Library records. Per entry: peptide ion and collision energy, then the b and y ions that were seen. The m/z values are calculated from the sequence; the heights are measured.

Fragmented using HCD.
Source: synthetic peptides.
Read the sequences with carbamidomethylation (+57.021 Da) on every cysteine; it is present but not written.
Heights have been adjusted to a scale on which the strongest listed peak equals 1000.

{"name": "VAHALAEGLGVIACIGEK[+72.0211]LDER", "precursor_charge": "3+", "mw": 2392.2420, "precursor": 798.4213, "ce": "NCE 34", "masses": [171.113, 175.119, 304.162, 308.172, 346.690, 366.698, 375.201, 379.209, 419.188, 431.219, 431.743, 459.730, 460.253, 492.293, 509.788, 516.272, 532.273, 563.330, 566.330, 601.848, 631.806, 692.373, 732.389, 749.394, 861.431, 862.478, 915.967, 918.453, 919.500, 1018.568, 1031.537, 1131.652, 1202.689, 1531.778], "heights": [18, 121, 444, 57, 1, 12, 14, 100, 140, 3, 22, 5, 100, 120, 86, 24, 114, 126, 23, 10, 2, 143, 186, 219, 129, 169, 2, 1000, 606, 447, 301, 79, 60, 4], "ann": ["b2", "y1", "y2", "b3", "b7^2", "y5^2", "b8^2", "b4", "y3", "y6^2", "b9^2", "y7^2", "b10^2", "b5", "b11^2", "y8^2", "y4", "b6", "b12^2", "b13^2", "y10^2", "b7", "y5", "b8", "y6", "b9", "y16^2", "y7", "b10", "b11", "y8", "b12", "b13", "y13"]}

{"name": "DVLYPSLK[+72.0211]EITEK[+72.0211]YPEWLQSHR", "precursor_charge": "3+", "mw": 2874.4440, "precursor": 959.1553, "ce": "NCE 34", "masses": [175.119, 215.103, 328.187, 399.210, 526.767, 527.268, 708.357, 826.432, 1052.527, 1215.591, 1415.707, 1544.749, 1645.797], "heights": [524, 1000, 568, 115, 146, 162, 126, 238, 779, 303, 248, 138, 291], "ann": ["y1", "b2", "b3", "y3", "y8^2", "y4", "y10^2", "y6", "y8", "y9", "y10", "y11", "y12"]}

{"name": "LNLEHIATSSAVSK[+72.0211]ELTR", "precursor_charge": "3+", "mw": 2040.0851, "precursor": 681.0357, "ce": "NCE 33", "masses": [175.119, 228.134, 276.167, 341.218, 359.708, 360.706, 389.251, 396.224, 403.224, 446.748, 452.759, 470.261, 518.293, 533.780, 607.320, 718.409, 720.404, 762.407, 786.423, 791.441, 805.441, 892.489, 904.510, 964.508, 979.521, 1062.579, 1066.553, 1137.590, 1149.611, 1236.658, 1250.659, 1321.696, 1323.690, 1434.780], "heights": [129, 92, 127, 15, 40, 6, 122, 16, 80, 20, 24, 5, 305, 6, 120, 246, 162, 60, 10, 126, 1000, 63, 353, 15, 28, 63, 36, 93, 33, 43, 21, 21, 25, 11], "ann": ["y1", "b2", "y2", "b3", "y5^2", "b6^2", "y3", "b7^2", "y6^2", "b8^2", "y7^2", "b4", "y4", "b10^2", "b5", "y5", "b6", "b14^2", "y14^2", "b7", "y6", "b8", "y7", "y17^2", "b9", "y9", "b10", "b11", "y10", "b12", "y11", "y12", "b13", "y13"]}

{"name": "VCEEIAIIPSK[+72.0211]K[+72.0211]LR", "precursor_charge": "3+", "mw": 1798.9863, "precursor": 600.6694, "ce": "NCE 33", "masses": [175.119, 288.203, 388.237, 436.764, 488.319, 493.306, 656.844, 688.435, 702.313, 775.467, 872.520, 985.604, 1098.688, 1169.725], "heights": [61, 21, 6, 424, 36, 21, 15, 54, 4, 157, 1000, 48, 6, 3], "ann": ["y1", "y2", "y5^2", "y6^2", "y3", "y7^2", "b11^2", "y4", "b6", "y5", "y6", "y7", "y8", "y9"]}

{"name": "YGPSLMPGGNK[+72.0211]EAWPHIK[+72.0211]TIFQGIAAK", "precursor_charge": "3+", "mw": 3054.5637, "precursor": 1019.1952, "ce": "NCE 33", "masses": [147.113, 218.150, 221.092, 289.187, 318.145, 402.271, 405.177, 459.293, 518.261, 587.351, 649.301, 699.909, 734.420, 748.435, 847.504, 948.551, 1127.105, 1148.667, 1155.616, 1204.142, 1261.751, 1269.662, 1398.810, 1495.863, 1681.942, 1752.979], "heights": [178, 207, 57, 321, 59, 78, 47, 280, 226, 118, 121, 121, 267, 105, 98, 192, 91, 397, 123, 1000, 158, 128, 111, 966, 137, 76], "ann": ["y1", "y2", "b2", "y3", "b3", "y4", "b4", "y5", "b5", "y6", "b6", "y12^2", "y7", "y13^2", "y8", "y9", "y19^2", "y10", "y20^2", "y21^2", "y11", "y22^2", "y12", "y13", "y14", "y15"]}

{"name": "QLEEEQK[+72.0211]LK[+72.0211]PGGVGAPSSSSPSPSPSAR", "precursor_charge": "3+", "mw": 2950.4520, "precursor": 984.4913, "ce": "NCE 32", "masses": [175.119, 242.150, 333.188, 371.193, 443.225, 479.230, 500.235, 517.273, 530.257, 622.299, 629.278, 657.818, 686.329, 701.358, 757.336, 798.410, 819.423, 841.411, 885.442, 957.452, 972.474, 990.500, 1070.536, 1077.532, 1146.539, 1243.591, 1270.652, 1314.628, 1371.650, 1681.814], "heights": [796, 271, 141, 177, 72, 43, 55, 103, 136, 330, 112, 54, 40, 20, 193, 748, 23, 623, 240, 351, 387, 225, 162, 118, 58, 1000, 116, 112, 419, 43], "ann": ["y1", "b2", "y3", "b3", "y9^2", "b7^2", "b4", "y5", "y11^2", "y13^2", "b5", "y14^2", "y15^2", "y7", "b6", "y8", "b14^2", "y19^2", "y9", "b7", "y10", "b18^2", "b8", "b20^2", "y12", "y13", "b9", "y14", "y15", "y19"]}